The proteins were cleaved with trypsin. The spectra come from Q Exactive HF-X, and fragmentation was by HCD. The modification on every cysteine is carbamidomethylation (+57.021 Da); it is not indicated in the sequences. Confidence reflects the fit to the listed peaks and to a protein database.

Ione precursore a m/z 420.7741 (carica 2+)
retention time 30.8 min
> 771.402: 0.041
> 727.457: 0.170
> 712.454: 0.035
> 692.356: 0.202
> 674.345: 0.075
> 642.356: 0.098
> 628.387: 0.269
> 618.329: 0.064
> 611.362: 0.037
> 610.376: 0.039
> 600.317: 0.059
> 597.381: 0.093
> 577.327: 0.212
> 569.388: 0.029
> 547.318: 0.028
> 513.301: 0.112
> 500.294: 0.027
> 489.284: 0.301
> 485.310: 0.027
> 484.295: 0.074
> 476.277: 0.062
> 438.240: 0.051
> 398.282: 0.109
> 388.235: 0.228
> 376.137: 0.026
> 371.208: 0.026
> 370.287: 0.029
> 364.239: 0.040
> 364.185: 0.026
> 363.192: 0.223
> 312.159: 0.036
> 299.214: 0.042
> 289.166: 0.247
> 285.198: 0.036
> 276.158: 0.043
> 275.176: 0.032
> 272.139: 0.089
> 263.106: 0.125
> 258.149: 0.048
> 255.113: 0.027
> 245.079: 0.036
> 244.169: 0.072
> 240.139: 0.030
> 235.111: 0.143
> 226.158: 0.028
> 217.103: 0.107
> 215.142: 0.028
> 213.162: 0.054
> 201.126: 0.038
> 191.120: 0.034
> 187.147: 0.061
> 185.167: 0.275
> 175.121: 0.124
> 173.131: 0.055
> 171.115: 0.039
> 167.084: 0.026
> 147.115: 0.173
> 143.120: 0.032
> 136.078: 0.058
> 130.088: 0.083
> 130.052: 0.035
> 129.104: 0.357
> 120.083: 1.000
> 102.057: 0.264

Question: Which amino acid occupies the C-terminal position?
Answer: Lysine, written K.

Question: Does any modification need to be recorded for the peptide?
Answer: No, none to report.

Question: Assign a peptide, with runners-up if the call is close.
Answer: LVDRLPK
Match confidence: 99%

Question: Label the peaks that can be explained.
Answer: 129.10 = y1-H2O | 130.09 = y1-NH3 | 147.12 = y1 | 185.17 = a2 | 213.16 = b2 | 226.16 = y2-H2O | 244.17 = y2 | 371.21 = internal-VDR | 484.30 = b4 | 569.39 = a5 | 597.38 = b5 | 610.38 = y5-H2O | 611.36 = y5-NH3 | 628.39 = y5 | 727.46 = y6
Likely co-fragmented peptide: FDTISEK (2+), giving 263.11 = b2 | 276.16 = y2 | 363.19 = y3 | 476.28 = y4 | 577.33 = y5 | 692.36 = y6